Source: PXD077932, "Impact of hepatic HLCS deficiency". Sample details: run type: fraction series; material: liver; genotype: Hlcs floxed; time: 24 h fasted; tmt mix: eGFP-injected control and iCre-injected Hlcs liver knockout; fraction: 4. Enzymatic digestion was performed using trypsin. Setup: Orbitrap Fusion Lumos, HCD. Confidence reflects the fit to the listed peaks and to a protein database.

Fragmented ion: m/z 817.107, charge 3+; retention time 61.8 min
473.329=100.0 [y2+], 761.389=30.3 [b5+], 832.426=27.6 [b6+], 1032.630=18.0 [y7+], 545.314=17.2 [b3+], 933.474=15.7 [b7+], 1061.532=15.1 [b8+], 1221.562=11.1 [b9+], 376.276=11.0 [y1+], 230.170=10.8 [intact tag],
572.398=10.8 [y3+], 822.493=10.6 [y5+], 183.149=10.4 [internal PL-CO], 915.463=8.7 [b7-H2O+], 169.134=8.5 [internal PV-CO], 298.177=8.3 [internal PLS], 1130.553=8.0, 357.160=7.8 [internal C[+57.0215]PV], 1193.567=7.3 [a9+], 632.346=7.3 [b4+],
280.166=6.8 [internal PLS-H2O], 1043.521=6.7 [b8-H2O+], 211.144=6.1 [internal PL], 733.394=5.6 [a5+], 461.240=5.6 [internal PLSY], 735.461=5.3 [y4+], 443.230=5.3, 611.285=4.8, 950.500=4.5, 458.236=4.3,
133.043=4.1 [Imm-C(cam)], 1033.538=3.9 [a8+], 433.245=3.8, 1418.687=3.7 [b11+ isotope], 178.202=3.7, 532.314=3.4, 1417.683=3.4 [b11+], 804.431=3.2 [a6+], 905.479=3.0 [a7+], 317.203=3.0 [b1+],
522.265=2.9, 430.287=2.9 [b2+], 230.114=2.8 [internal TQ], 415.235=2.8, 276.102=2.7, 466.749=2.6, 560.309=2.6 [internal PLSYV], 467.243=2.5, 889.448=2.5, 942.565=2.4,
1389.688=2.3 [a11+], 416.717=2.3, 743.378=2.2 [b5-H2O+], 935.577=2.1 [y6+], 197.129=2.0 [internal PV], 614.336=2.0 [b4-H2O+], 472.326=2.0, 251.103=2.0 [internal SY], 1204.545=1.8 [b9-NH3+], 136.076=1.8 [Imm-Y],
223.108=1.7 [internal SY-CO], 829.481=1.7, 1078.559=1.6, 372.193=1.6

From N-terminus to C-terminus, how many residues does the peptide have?
Residue count: 18.

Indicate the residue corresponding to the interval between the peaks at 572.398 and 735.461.
The residue matching the gap of 163.063 is tyrosine (Y), residue mass 163.063.

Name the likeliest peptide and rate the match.
[+229.1629]-SLDSEATQC[+57.0215]PVPLSYVPK[+229.1629]
ID confidence: 99%

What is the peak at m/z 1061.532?
The peak at m/z 1061.532 is b8+: the first 8 residues (SLDSEATQ), charge 1+.